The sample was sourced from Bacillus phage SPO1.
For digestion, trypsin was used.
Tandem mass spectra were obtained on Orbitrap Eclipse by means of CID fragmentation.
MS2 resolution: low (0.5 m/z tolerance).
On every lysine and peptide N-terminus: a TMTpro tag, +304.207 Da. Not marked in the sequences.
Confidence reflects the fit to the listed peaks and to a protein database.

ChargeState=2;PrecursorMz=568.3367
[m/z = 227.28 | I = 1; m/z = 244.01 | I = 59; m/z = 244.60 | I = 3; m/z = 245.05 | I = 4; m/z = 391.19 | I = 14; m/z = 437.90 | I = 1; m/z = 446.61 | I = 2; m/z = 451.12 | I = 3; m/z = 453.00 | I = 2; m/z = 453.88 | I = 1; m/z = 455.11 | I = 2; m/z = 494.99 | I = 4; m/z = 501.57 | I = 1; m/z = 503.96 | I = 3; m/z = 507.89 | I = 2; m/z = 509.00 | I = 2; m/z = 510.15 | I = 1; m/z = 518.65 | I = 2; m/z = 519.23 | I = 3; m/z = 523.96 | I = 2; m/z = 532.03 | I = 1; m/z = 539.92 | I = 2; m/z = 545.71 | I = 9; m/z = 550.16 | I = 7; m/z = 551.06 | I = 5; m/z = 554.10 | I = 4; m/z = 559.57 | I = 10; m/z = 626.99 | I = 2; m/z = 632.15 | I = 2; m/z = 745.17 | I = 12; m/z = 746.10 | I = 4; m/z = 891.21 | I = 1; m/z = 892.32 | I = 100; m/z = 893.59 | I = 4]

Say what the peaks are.
244.01 -> y2 +PQ; 391.19 -> y3 +F; 503.96 -> y4 +L; 519.23 -> b2 +DV; 632.15 -> b3 +L; 745.17 -> b4 +L; 892.32 -> b5 +F; 746.10 -> b4+i

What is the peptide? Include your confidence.
DVLLFPQ [90%]